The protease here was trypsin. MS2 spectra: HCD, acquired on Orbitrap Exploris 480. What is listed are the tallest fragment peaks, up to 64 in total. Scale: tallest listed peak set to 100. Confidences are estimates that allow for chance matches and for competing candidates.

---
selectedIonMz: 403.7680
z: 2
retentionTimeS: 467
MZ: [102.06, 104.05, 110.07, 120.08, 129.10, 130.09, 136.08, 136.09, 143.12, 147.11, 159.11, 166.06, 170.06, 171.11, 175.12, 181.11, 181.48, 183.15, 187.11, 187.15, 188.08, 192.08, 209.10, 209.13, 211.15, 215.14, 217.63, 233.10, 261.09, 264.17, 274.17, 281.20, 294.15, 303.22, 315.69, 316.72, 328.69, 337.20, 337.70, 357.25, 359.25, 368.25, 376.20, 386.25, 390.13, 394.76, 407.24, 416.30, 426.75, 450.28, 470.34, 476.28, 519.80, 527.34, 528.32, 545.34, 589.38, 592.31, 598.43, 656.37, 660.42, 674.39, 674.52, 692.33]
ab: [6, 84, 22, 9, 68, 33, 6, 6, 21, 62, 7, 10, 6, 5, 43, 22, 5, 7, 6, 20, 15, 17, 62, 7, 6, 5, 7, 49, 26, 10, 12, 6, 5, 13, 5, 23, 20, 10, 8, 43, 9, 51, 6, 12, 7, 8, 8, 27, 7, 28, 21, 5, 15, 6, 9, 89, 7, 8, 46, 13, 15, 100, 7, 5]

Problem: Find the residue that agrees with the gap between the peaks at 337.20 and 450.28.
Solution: For a gap of 113.08, the match is leucine or isoleucine (L/I), with residue mass 113.08.

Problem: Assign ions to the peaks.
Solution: y1-H2O 129.10 | y1 147.11 | b2 209.10 | y6++ 368.25 | y5 598.43 | y3 357.25 | y1-NH3 130.09 | b4 450.28 | a2 181.11 | H immonium 110.07 | y4 470.34 | b6 660.42 | b5++ 274.17 | b3 337.20 | prec-H2O++ 394.76

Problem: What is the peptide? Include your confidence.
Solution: AHKLPIK - high, 99%

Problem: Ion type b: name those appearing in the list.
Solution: b2, b3, b4, b5 and b6.

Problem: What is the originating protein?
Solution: Large ribosomal subunit protein uL16 (rplP, A0A8S0W1Z0), residues 122 to 128.

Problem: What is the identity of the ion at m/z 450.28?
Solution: Identity of m/z 450.28: b4 - the first 4 residues (AHKL), charge 1+.

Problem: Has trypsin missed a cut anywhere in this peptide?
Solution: The chain stayed uncut after K3, which makes 1.